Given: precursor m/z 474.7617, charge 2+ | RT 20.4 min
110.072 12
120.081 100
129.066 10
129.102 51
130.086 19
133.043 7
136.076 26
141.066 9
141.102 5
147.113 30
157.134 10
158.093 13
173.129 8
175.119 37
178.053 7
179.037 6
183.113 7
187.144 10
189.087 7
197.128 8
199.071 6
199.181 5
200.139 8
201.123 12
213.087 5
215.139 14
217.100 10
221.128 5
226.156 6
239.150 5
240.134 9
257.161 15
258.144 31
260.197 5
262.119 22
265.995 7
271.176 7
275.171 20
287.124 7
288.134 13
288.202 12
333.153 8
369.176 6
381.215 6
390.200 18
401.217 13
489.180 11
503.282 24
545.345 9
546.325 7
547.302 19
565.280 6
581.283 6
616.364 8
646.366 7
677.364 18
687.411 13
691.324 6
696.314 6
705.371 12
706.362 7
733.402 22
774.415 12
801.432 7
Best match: FNALIDQK
Chance of being right: 99%
Close rivals: none found
Backbone bonds with an ion: 7 of 7 | From protein: Farnesol dehydrogenase (LOC412458, A0A7M7MPK3) | Precursor neutral mass: 947.509 Da
Peak identities:
| m/z | ion |
|---|---|
| 120.081 | Imm-F |
| 129.102 | y1-H2O+ |
| 258.144 | y2-NH3+ |
| 147.113 | y1+ |
| 503.282 | y4+ |
| 262.119 | b2+ |
| 275.171 | y2+ |
| 130.086 | y1-NH3+ |
| 390.200 | y3+ |
| 257.161 | y2-H2O+ |
| 687.411 | y6+ |
| 616.364 | y5+ |
| 333.153 | b3+ |
| 801.432 | y7+ |

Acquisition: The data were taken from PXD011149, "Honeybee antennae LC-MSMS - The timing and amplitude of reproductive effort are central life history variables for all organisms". Species sampled: Apis mellifera. The protease here was trypsin. The experiment used Q Exactive as its mass spectrometer.